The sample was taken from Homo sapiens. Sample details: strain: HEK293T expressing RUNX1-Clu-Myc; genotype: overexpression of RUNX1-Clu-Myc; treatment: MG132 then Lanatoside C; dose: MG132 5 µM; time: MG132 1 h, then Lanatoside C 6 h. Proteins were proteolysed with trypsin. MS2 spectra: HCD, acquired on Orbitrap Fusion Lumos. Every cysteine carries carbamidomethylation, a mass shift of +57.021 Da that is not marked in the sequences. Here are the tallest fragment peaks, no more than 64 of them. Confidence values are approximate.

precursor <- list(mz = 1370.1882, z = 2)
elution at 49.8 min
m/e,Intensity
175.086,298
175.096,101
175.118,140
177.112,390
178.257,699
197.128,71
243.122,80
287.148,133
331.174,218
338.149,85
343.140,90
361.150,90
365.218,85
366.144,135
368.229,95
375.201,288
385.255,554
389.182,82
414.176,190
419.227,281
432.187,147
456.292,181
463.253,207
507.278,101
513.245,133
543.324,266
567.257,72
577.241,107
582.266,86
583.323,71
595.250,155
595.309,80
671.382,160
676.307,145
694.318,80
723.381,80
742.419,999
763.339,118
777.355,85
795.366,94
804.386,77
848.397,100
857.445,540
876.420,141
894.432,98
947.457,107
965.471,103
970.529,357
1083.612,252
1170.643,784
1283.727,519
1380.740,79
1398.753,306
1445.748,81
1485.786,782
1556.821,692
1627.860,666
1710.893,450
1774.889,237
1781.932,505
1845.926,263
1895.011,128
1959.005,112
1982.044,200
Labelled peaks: 175.118 is y(1) +R, 385.255 is y(3) +PL, 456.292 is y(4) +A, 543.324 is y(5) +S, 671.382 is y(6) +Q, 742.419 is y(7) +A, 857.445 is y(8) +D, 970.529 is y(9) +L, 1083.612 is y(10) +L, 1170.643 is y(11) +S, 1283.727 is y(12) +I, 1398.753 is y(13) +D, 1485.786 is y(14) +S, 1556.821 is y(15) +A, 1627.860 is y(16) +A, 1774.889 is y(17) +M(+15.99), 1845.926 is y(18) +A, 1959.005 is y(19) +L, 694.318 is b(6), 894.432 is b(8) +SL, 965.471 is b(9) +A, 368.229 is y(3)-17, 1380.740 is y(13)-18, 1710.893 is y(17)-64, 1781.932 is y(18)-64, 1895.011 is y(19)-64, 1982.044 is y(20)-64, 513.245 is b(5)-18, 676.307 is b(6)-18, 763.339 is b(7)-18, 876.420 is b(8)-18, 947.457 is b(9)-18, 338.149 is internal W(+15.99)Y-28, 343.140 is internal GTW(+15.99)-18, 361.150 is internal GTW(+15.99), 366.144 is internal W(+15.99)Y, 432.187 is internal AGTW(+15.99)
Likeliest peptide: VAGTW(+15.99)YSLAM(+15.99)AASDISLLDAQSAPLR (confidence 70%)
Neutral mass: 2738.362 Da